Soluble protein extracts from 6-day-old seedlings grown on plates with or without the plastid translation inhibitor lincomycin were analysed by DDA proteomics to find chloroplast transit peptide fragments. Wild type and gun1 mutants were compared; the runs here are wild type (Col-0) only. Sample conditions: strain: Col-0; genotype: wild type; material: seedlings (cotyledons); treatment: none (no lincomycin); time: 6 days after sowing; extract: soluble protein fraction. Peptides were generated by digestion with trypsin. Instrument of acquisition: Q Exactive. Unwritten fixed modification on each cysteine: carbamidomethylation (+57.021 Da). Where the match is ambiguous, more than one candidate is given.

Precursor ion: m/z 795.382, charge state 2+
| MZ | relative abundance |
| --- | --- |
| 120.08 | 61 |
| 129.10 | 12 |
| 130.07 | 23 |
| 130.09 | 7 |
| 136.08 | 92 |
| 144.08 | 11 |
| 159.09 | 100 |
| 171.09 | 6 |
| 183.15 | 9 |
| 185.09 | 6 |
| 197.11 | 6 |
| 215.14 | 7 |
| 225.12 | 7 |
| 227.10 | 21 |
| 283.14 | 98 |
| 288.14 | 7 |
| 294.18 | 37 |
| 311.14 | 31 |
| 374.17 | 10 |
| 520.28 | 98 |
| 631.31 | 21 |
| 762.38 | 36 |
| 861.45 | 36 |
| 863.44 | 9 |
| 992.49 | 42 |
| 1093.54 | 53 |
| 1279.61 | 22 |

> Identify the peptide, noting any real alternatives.
YFWTMVNQPEFK
Certainty: 99%

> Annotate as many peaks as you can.
120.08  immonium F
129.10  y1-H2O
130.09  y1-NH3
136.08  immonium Y
159.09  immonium W
227.10  internal PE
283.14  a2
288.14  internal WT
294.18  y2
311.14  b2
374.17  internal PEF
520.28  y4
631.31  y5-NH3
762.38  y6
861.45  y7
992.49  y8
1093.54  y9
1279.61  y10